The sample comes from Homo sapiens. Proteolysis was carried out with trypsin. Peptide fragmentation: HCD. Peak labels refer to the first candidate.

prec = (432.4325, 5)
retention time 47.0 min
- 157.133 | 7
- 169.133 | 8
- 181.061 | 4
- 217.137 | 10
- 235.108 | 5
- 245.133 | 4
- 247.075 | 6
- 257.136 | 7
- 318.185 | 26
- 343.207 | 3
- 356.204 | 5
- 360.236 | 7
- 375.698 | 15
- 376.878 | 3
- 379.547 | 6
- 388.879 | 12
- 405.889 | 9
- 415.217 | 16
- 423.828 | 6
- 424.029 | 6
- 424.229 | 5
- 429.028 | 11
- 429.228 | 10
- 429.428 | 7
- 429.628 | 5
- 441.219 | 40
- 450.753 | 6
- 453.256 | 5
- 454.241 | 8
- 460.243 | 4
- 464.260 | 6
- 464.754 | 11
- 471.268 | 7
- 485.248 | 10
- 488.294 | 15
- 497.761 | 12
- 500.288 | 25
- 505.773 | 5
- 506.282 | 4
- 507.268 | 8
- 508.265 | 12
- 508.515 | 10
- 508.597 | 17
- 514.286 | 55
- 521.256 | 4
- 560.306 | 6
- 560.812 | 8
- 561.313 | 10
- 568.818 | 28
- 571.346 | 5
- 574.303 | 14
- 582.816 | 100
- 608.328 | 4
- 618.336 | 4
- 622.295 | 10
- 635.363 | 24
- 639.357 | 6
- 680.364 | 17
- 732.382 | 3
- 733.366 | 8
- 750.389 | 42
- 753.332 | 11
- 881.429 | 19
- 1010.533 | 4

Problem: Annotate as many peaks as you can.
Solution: 360.236 -> y3 +RGK | 488.294 -> y4 +Q | 635.363 -> y5 +F | 318.185 -> y5++ | 750.389 -> y6 +D | 375.698 -> y6++ | 881.429 -> y7 +M | 441.219 -> y7++ | 497.761 -> y8++ +I | 257.136 -> b2 +[+43.0058]-GR | 356.204 -> b3 +V | 485.248 -> b4 +E | 415.217 -> b7++ +TSR | 464.754 -> b8++ +V | 514.286 -> b9++ +V | 582.816 -> b10++ +H | 388.879 -> b10+++ | 639.357 -> b11++ +I | 508.597 -> b13+++ +MD | 343.207 -> y3-NH3 | 471.268 -> y4-NH3 | 618.336 -> y5-NH3 | 732.382 -> y6-H2O | 733.366 -> y6-NH3 | 1010.533 -> b9-NH3 | 505.773 -> b9-NH3++ | 574.303 -> b10-NH3++ | 429.028 -> prec-NH3^5 | 217.137 -> int. IM-CO | 245.133 -> int. IM | 247.075 -> int. MD | 429.228 -> prec-NH3^5 isotope | 429.428 -> prec-NH3^5 2nd isotope | 429.628 -> prec-NH3^5 3rd isotope

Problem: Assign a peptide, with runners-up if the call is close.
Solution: [+43.0058]-GRVETSRVVHIMDFQRGK
Posterior probability: 0.99